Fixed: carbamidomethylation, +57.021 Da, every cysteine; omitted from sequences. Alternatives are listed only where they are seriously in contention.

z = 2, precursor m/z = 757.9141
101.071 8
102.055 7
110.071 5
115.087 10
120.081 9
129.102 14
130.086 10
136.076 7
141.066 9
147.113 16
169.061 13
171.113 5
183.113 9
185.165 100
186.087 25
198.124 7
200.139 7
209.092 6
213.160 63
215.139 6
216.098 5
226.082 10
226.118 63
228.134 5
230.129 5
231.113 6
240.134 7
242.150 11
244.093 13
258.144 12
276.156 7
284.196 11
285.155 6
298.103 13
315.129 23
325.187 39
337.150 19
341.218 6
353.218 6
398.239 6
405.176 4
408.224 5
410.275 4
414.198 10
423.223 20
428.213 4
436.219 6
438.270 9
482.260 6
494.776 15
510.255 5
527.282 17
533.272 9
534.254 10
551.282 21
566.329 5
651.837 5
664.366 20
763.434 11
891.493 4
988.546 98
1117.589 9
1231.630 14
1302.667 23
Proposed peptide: IVANEPQVIQFEK (99%)
Elemental formula: C69H111N17O21 | Matched intensity: 85% | Cleavages seen: 11 of 12 | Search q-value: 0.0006 | From protein: BMA-HSP-110 (bma-hsp-110, A0A0K0IYH1) | Cleavage: one end was not made by the enzyme
Peak identities: 101.071 = Q immonium; 102.055 = E immonium; 120.081 = F immonium; 129.102 = y1-H2O; 130.086 = y1-NH3; 147.113 = y1; 171.113 = int(VA); 185.165 = a2; 186.087 = int(AN); 198.124 = int(PQ-CO); 200.139 = int(QV-CO); 213.160 = b2; 216.098 = int(NE-CO); 226.082 = int(NE-H2O); 226.118 = int(PQ); 228.134 = int(QV); 242.150 = int(IQ); 244.093 = int(NE); 258.144 = y2-H2O; 276.156 = y2; 284.196 = b3; 285.155 = int(VAN); 315.129 = int(ANE); 325.187 = int(PQV); 341.218 = int(QVI); 398.239 = b4; 405.176 = int(QFE); 414.198 = int(VANE); 423.223 = y3; 438.270 = int(PQVI); 494.776 = y8++; 510.255 = b5-NH3; 527.282 = b5; 533.272 = y4-H2O; 534.254 = y4-NH3; 551.282 = y4; 566.329 = int(PQVIQ); 651.837 = y11++; 664.366 = y5; 763.434 = y6; 891.493 = y7; 988.546 = y8; 1117.589 = y9; 1231.630 = y10; 1302.667 = y11

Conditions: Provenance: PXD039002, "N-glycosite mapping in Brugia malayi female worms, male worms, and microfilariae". The biological source of the sample is Brugia malayi. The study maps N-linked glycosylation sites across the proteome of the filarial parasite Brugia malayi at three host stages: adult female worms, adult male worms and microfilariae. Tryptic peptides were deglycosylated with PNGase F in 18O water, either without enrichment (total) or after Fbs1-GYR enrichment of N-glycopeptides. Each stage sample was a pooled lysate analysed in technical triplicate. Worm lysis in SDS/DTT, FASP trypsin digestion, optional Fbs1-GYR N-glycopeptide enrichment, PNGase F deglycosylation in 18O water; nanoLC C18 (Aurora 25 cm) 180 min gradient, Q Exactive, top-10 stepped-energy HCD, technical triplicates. Digestion enzyme: trypsin. Acquisition details: instrument Q Exactive, fragmentation HCD.